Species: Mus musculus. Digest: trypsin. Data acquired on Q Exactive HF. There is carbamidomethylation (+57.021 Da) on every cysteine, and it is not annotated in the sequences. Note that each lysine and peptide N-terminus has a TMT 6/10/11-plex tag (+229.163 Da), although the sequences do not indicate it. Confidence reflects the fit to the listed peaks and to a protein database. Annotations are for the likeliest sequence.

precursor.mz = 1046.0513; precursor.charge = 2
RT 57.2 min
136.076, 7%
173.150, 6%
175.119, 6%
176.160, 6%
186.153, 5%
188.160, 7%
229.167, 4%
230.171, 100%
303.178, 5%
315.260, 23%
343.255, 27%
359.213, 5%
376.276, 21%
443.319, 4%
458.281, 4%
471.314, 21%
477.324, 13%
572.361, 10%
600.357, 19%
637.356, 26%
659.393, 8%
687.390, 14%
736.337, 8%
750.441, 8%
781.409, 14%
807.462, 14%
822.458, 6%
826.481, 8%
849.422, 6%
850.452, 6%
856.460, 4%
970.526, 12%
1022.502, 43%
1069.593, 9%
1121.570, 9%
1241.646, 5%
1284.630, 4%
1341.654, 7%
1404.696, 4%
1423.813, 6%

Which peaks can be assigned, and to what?
376.276 y1 +K; 477.324 y2 +T; 637.356 y3 +C; 750.441 y4 +I; 807.462 y5 +G; 970.526 y6 +Y; 1069.593 y7 +V; 1241.646 y9 +GD; 1404.696 y10 +Y; 343.255 b1 +I; 471.314 b2 +Q; 600.357 b3 +E; 687.390 b4 +S; 850.452 b5 +Y; 1022.502 b7 +GD; 1121.570 b8 +V; 1284.630 b9 +Y; 1341.654 b10 +G; 315.260 a1; 443.319 a2; 572.361 a3; 659.393 a4; 822.458 a5; 136.076 imm. Y; 230.171 cleaved tag

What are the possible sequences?
IQESYGDVYGICTK [99%]

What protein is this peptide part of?
Plasma membrane calcium-transporting ATPase 1 (Atp2b1, G5E829), residues 49 to 62.

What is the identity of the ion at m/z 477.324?
At m/z 477.324 the ion is y2, which denotes the last 2 residues (TK), charge 1+.

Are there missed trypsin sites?
No site was missed.

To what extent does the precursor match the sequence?
Theoretical m/z 1046.0453; mass error +5.8 ppm.